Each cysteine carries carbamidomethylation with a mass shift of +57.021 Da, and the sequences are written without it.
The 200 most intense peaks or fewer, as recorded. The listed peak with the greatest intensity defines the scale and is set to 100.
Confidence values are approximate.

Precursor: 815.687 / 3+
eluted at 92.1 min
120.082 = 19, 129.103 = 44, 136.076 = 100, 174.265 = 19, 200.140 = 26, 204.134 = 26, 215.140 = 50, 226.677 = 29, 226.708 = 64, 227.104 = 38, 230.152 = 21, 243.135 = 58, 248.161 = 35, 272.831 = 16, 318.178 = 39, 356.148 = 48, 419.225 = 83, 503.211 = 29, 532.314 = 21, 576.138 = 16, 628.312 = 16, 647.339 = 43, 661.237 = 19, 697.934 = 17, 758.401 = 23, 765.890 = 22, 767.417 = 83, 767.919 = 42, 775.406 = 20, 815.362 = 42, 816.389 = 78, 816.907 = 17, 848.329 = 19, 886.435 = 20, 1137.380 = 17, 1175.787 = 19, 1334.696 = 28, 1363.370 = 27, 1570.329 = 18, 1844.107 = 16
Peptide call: ELYPEEFETDSSDQQDITNGK, very likely
PTMs: none
Chemical formula: C103H153N25O44
Theoretical neutral mass: 2444.0503 Da
Share of listed intensity explained: 44%
Cleavages seen: 7 of 20
Protein match: Isoform 2 of Uncharacterized protein NKAPD1 (NKAPD1, Q6ZUT1-2)
Measured neutral mass: 2444.039 Da
Residues the ladder does not order: E1-L2, Y3-Q14, G20-K21
Fragment assignments:
| m/z | ion |
|---|---|
| 204.134 | y2 |
| 318.178 | y3 |
| 419.225 | y4 |
| 532.314 | y5 |
| 647.339 | y6 |
| 775.406 | y7 |
| 243.135 | b2 |
| 129.103 | y1-H2O |
| 886.435 | y8-NH3 |
| 215.140 | a2 |
| 227.104 | internal PE |
| 356.148 | internal PEE |
| 120.082 | immonium F |
| 136.076 | immonium Y |

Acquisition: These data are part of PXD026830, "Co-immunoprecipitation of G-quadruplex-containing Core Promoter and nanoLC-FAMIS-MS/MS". The material is from Homo sapiens. Experimental condition: strain: HEK293T; material: nuclear extract; extract: pull-down with biotinylated G4-containing core promoter DNA; treatment: vehicle (DMSO). Enzyme used for proteolysis: trypsin. Which instrument and fragmentation? Orbitrap Exploris 480 and HCD.